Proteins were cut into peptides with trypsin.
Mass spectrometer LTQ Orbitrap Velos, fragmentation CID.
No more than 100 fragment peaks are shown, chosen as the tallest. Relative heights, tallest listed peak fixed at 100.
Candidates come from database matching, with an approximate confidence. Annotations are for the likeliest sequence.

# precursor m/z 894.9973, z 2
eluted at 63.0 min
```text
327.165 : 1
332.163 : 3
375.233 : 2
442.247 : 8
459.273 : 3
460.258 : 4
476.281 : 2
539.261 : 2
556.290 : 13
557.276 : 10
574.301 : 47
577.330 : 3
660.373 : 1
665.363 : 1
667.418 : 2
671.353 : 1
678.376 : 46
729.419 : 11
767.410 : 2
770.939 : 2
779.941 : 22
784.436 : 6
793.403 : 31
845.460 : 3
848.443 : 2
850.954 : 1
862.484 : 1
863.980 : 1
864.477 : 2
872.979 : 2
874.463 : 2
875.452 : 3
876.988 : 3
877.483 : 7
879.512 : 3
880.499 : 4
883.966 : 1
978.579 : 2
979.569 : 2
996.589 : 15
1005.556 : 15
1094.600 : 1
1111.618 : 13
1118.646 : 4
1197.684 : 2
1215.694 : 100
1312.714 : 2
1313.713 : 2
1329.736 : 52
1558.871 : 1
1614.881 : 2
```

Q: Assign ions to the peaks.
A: y3 at 375.233; y4 at 476.281; y5 at 577.330; y6 at 678.376; y7 at 793.403; y9 at 1005.556; y10 at 1118.646; y11 at 1215.694; y12 at 1329.736; y13^2+ at 729.419; y14 at 1558.871; y14^2+ at 779.941; y15^2+ at 845.460; b3 at 332.163; b4 at 460.258; b5 at 574.301; b6 at 671.353; b7 at 784.436; b9 at 996.589; b10 at 1111.618; b12 at 1313.713; b15 at 1614.881; y6-H2O at 660.373; y8-H2O at 874.463; y8-NH3 at 875.452; y11-H2O at 1197.684; y12-NH3 at 1312.714; y14-H2O^2+ at 770.939; b4-H2O at 442.247; b5-H2O at 556.290; b5-NH3 at 557.276; b7-NH3 at 767.410; b8-H2O at 879.512; b8-NH3 at 880.499; b9-H2O at 978.579; b9-NH3 at 979.569

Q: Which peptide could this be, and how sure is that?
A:
  VMTKNPLLVDTTTTVR [firm]

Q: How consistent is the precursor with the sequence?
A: Theoretical m/z 894.9980; mass error -0.8 ppm.

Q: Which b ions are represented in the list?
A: b3, b4, b5, b6, b7, b9, b10, b12 and b15.

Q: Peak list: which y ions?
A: y3, y4, y5, y6, y7, y9, y10, y11, y12, y13, y14 and y15.